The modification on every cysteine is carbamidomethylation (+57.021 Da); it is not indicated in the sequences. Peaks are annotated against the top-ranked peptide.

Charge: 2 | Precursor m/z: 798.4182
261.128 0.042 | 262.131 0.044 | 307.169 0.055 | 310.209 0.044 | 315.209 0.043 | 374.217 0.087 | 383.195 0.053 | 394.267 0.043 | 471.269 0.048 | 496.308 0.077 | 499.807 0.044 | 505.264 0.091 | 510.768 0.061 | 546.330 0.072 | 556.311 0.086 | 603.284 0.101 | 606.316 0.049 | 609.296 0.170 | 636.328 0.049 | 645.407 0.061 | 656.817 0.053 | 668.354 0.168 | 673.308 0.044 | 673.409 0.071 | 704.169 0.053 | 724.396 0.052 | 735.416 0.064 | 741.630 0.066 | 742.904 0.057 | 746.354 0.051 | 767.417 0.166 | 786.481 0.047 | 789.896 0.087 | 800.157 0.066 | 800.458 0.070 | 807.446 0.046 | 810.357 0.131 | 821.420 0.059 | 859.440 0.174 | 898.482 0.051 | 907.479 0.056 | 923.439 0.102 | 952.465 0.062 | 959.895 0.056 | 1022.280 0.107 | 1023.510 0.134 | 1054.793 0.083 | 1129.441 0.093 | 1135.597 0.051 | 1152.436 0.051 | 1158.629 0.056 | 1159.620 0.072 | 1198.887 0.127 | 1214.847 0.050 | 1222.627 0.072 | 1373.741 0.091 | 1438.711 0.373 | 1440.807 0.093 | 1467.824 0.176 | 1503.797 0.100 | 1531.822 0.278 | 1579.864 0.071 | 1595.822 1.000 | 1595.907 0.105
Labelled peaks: 673.308: y5 | 810.357: y6 +H | 923.439: y7 +L | 1135.597: y9 +LV | 1222.627: y10 +S | 668.354: y11++ +L | 261.128: b2 +M[+15.9949]L | 374.217: b3 +L | 786.481: b7 | 609.296: y5-CH4SO | 859.440: y7-CH4SO | 1158.629: y10-CH4SO | 556.311: b5-H2O | 789.896: parent-NH3++ | 1595.822: parent
What it could be: {"M[+15.9949]LLSLVLHTYSM[+15.9949]R": 0.90}
Elemental formula: C70H118N18O20S2
Monoisotopic mass: 1594.8211 Da
Mass error: +0.5 ppm
Matched intensity: 36%
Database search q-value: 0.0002
Residues whose order the peaks leave open: M1-L2, L5-V6, T9-R13

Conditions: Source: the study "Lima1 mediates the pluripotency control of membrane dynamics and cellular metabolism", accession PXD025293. Sample from Mus musculus. The digestion used trypsin. Source instrument: timsTOF Pro. Fragment m/z values are singly charged equivalents where a charge could be assigned, and as recorded otherwise.